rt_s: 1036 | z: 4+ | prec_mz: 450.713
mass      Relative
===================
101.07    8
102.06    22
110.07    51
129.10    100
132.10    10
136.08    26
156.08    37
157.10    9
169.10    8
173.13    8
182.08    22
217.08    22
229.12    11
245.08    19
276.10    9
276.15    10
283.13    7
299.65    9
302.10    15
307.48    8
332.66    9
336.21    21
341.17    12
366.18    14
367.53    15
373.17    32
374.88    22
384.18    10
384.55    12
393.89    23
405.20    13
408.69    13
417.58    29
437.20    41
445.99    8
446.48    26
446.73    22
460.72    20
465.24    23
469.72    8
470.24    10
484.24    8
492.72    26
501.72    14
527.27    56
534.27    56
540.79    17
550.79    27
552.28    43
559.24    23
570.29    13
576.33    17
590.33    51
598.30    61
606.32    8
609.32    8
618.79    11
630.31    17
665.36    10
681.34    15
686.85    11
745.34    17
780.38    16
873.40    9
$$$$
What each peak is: y1 +H (156.08) | y4 +ARS (470.24) | y5 +G (527.27) | y6 +A (598.30) | y6++ (299.65) | y7 +M[+15.9949] (745.34) | y7++ (373.17) | y8++ +A (408.69) | y9 +G (873.40) | y9++ (437.20) | y10++ +E (501.72) | y11++ +D (559.24) | b6 (570.29) | y7-CH4SO (681.34) | y7-CH4SO++ (341.17) | y9-CH4SO++ (405.20) | y10-CH4SO++ (469.72) | y10-H2O++ (492.72) | b5-H2O (465.24) | b6-H2O (552.28) | b7-H2O (665.36) | b8-H2O (780.38) | a1 (102.06) | internal GAM[+15.9949] (276.10) | internal DEG (302.10) | internal PASLD (484.24) | imm H (110.07)
Best hit: EGKPASLDEGAM[+15.9949]AGARSH, 99%
Molecular formula: C72H118N24O28S
Monoisotopic mass: 1798.8268 Da

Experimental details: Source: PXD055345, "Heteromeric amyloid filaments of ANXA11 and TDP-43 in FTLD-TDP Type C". The biological source of the sample is Homo sapiens. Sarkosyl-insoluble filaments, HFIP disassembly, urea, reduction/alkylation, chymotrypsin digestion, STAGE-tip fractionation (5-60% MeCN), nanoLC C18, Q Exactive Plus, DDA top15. Sample conditions: material: prefrontal cortex, sarkosyl-insoluble filament extract; clinical group: FTLD-TDP type C; extract: sarkosyl-insoluble, chymotrypsin digest; fraction: 1. The enzyme used for digestion was chymotrypsin. Fragmentation was carried out by HCD, with Q Exactive Plus as the instrument.